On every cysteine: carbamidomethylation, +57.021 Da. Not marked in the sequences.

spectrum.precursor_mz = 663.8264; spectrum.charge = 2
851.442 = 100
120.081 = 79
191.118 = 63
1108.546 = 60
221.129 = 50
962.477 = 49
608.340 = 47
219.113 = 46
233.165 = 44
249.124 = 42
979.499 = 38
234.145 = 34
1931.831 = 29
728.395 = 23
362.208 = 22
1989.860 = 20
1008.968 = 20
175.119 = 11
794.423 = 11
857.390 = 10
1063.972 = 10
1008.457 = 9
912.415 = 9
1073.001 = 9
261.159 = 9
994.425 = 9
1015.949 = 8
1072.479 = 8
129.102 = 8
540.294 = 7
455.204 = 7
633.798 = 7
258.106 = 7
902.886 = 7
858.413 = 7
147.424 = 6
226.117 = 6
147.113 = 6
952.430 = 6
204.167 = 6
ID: AFEQGWGFAVSK, near certain, 99%
PTMs: none
Chemical formula: C63H87N15O17
Error: -1.6 ppm
Cleavages seen: 7 of 11
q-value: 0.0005
From protein: Dihydropyrimidine dehydrogenase [NADP(+)] (LOC113494686, A0A7E5VKS0)
Taxon: Trichoplusia ni
Neutral mass: 1325.638 Da
Order taken from the database: A1-F2, G7-V10
Matched peaks:
| m/z | ion |
|---|---|
| 120.08 | imm(F) |
| 129.10 | y1-18 |
| 147.11 | y1 |
| 191.12 | a2 |
| 219.11 | b2 |
| 234.15 | y2 |
| 258.11 | int(EQ) |
| 608.34 | y6 |
| 794.42 | y7 |
| 851.44 | y8 |
| 962.48 | y9-17 |
| 979.50 | y9 |
| 1108.55 | y10 |

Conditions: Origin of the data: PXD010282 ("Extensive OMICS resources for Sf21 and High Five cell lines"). The study's record names Spodoptera frugiperda and Trichoplusia ni. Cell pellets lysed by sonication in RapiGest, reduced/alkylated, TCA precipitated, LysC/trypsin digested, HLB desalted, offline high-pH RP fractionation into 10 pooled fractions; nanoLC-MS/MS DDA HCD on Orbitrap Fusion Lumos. Recorded for this sample: strain: High Five; material: cells; extract: tryptic peptides, high pH reversed-phase prefractionated; method: MaxQuant Andromeda peak list, HCD FTMS. Digestion: trypsin. Processing: isotope clusters collapsed and converted to charge 1; other peaks left as measured.